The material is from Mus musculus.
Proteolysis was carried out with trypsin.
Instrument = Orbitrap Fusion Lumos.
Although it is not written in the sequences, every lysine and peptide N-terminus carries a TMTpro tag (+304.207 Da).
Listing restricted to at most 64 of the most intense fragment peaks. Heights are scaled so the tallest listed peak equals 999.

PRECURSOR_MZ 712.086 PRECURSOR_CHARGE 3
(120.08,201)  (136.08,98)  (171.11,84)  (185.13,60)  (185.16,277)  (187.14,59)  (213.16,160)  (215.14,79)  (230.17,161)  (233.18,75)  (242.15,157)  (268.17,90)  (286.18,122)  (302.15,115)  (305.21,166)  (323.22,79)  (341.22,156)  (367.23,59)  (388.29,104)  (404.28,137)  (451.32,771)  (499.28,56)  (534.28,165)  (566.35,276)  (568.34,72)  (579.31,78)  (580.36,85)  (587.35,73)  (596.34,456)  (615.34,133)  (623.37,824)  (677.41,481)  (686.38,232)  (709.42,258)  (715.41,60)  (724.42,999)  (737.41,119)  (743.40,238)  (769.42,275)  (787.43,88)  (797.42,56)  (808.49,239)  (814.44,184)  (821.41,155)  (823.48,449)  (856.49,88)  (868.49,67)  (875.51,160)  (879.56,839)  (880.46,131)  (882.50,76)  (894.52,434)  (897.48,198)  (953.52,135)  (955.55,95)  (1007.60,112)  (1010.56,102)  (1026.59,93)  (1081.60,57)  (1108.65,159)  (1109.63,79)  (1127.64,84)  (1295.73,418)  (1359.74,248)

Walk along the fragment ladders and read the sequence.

In neutral form, the 3+ precursor at m/z 712.086 has a mass of 2133.236 Da.

Series: y; read from: C-terminus; start: water plus a proton (19.018):
y1 451.32: +432.30 = K(+304.21)
y2 566.35: +115.03 = D
y3 623.37: +57.02 = G
y4 724.42: +101.05 = T
y5 823.48: +99.06 = V
y6 894.52: +71.04 = A
y7 1007.60: +113.08 = L/I
y8 1108.65: +101.05 = T
From the last y ion up to MH+: 1025.59 = an open gap

Starting from a proton (1.007), the b series reads from the N-terminus:
b1 404.28: +403.27 = V with the terminal +304.21
b 808.49: +404.21 = an open gap
b 955.55: +147.06 = F
b 1026.59: +71.04 = A
b 1127.64: +101.05 = T

What the steps support is V[404.21 Da]FATLAVTGDK; they leave the rest open. Each L may be isoleucine.

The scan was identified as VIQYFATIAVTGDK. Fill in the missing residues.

404.21 Da is IQY, whose residues add up to 404.206.
The peptide's calculated mass is 2133.233 Da.

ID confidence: near certain, 99%
Ions assigned: 724.42 is y4, 623.37 is y3, 451.32 is y1, 823.48 is y5, 894.52 is y6, 566.35 is y2, 808.49 is b4, 120.08 is imm. F, 305.21 is whole tag, 1108.65 is y8, 404.28 is b1, 286.18 is internal-ATI, 1007.60 is y7, 136.08 is imm. Y, 955.55 is b5, 1026.59 is b6, 268.17 is internal-ATI-H2O, 1127.64 is b7, 1109.63 is b7-H2O